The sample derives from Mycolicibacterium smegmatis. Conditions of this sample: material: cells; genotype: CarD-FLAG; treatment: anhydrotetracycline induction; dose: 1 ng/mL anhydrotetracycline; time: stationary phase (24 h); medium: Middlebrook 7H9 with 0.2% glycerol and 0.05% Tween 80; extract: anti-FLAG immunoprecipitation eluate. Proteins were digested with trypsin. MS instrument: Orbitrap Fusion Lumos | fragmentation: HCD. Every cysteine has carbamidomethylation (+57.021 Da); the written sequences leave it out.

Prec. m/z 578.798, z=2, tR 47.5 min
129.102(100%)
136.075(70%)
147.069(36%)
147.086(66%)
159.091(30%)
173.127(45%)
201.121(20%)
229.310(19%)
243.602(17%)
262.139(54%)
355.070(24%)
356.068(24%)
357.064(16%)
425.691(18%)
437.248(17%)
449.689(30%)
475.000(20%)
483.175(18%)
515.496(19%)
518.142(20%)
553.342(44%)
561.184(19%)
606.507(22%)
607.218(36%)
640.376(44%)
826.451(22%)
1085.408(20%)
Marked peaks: {"553.34": "y5", "640.38": "y6 +S", "826.45": "y7 +W", "159.09": "immonium W"}
First choice: SGWWSPAPLR, 90%
Monoisotopic mass: 1155.5825 Da
Bond coverage: 3 of 9
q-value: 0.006
From protein: Integral membrane indolylacetylinositol arabinosyltransferase EmbC (embC, I7FMU5)
Position in protein: 1063-1072